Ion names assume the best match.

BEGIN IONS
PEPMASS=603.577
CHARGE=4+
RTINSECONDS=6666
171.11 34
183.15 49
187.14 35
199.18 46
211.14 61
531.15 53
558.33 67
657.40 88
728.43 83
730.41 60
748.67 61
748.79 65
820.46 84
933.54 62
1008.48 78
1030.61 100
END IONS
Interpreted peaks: y5 = 558.33, y6 = 657.40, y7 = 820.46, y8 = 933.54, y9 = 1030.61, b2 = 171.11, int. PL-CO = 183.15, int. PL = 211.14
Proposed peptide: AVSEM[Oxidation]NGHILANKPLYVALAQR (confidence 90%)
Elemental formula: C106H175N31O31S
Matched intensity: 53%
Bond coverage: 6 of 21
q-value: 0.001
Order taken from the database: A1-V2, S3-K13, A18-R22

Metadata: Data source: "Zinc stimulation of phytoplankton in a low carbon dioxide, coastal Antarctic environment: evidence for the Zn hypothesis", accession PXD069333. Experimental condition: organism: marine phytoplankton community (marine metagenome); material: seawater particulate biomass on GFF filter; setting: coastal Antarctic surface ocean, shipboard incubation; treatment: iron + zinc. Protein digestion was performed with trypsin. MS used: Orbitrap Fusion.